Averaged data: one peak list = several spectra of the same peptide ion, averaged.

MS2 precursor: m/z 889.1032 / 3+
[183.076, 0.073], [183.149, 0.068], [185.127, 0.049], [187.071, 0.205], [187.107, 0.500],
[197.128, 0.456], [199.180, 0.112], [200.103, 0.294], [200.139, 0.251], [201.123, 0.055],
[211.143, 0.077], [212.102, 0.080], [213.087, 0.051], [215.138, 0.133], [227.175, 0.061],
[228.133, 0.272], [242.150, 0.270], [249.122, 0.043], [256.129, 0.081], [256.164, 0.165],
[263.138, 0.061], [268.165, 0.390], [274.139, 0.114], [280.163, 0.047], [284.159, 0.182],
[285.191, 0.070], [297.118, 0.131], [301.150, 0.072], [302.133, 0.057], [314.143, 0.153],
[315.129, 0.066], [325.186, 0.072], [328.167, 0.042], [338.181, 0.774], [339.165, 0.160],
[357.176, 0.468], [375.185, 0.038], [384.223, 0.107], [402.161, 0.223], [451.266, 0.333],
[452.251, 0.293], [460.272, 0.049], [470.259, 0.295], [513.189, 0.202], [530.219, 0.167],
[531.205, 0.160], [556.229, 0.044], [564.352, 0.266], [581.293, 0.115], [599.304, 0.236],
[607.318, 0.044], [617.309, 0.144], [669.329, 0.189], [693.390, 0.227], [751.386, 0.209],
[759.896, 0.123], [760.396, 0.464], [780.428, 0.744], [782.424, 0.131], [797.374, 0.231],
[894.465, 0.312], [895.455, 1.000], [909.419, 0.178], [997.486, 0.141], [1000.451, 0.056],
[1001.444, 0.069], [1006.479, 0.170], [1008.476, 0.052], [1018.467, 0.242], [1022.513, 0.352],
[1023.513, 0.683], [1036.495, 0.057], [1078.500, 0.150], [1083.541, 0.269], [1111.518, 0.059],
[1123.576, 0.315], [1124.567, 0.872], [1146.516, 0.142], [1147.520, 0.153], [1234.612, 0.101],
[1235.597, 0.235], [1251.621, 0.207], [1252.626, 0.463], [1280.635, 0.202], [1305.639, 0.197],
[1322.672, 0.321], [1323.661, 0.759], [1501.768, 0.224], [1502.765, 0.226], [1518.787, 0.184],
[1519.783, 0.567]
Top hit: SVSTLESENAQPVAQTQN(+0.98)SELIYR
Est. probability: 0.99
Chemical formula: C112H181N31O44 | Calculated monoisotopic mass: 2664.2879 Da | Matched intensity: 67% | Cleavages seen: 16 of 23
Ions assigned: 187.107 b2 | 197.128 internal PV | 199.180 internal LI-CO | 200.103 internal AQ | 215.138 internal TL | 227.175 internal LI | 256.129 b3-H2O | 268.165 internal PVA | 274.139 b3 | 297.118 internal ENA-H2O | 301.150 internal AQT | 314.143 internal NAQ | 315.129 internal ENA | 325.186 internal QPV | 338.181 y2 | 357.176 b4-H2O | 375.185 b4 | 402.161 internal SENA | 451.266 y3 | 470.259 b5-H2O | 564.352 y4 | 599.304 b6-H2O | 617.309 b6 | 693.390 y5 | 751.386 y13-H2O++ | 760.396 y13++ | 780.428 y6 | 895.455 y7 | 1000.451 b10-H2O | 1001.444 b10-NH3 | 1006.479 y8-NH3 | 1018.467 b10 | 1023.513 y8 | 1124.567 y9 | 1146.516 b11 | 1147.520 b11 M+1 | 1234.612 y10-H2O | 1235.597 y10-NH3 | 1252.626 y10 | 1280.635 y23-H2O++ | 1305.639 y11-H2O | 1323.661 y11 | 1501.768 y13-H2O | 1502.765 y13-NH3 | 1519.783 y13

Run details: The sample was sourced from Escherichia coli. The fragmentation method was HCD.